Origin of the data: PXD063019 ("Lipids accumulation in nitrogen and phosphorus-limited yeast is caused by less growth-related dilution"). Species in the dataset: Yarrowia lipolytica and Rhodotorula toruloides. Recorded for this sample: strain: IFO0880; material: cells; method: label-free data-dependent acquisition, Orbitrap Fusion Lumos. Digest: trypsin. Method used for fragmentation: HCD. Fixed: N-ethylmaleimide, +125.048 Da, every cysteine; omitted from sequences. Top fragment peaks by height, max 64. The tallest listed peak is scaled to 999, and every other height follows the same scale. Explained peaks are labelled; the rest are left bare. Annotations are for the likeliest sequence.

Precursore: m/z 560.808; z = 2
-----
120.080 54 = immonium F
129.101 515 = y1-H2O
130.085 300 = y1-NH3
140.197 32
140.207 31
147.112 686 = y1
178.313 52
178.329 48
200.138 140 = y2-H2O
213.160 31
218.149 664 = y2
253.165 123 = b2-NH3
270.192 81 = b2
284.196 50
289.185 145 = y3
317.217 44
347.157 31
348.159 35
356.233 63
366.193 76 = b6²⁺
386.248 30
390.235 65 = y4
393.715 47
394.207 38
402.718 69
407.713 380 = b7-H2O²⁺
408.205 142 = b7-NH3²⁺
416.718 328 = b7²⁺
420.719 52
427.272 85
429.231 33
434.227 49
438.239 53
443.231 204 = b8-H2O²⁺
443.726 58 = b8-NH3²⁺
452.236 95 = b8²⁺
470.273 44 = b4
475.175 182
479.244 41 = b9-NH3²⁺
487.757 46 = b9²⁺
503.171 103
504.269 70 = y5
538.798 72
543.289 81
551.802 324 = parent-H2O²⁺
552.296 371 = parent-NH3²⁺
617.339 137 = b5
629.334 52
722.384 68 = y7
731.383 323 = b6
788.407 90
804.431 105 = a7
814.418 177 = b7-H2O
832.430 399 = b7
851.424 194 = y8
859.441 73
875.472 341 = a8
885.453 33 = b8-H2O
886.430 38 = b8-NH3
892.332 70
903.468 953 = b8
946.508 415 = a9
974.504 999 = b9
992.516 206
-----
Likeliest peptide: LREAFNTAAK
Confidence: 99%
Modifications: none
Elemental formula: C49H81N15O15
Calculated mass: 1119.6037 Da
Intensity explained: 84%
Bond coverage: 8 of 9
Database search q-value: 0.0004
Precursor neutral mass: 1119.601 Da
Stretches of unproven order: L1-R2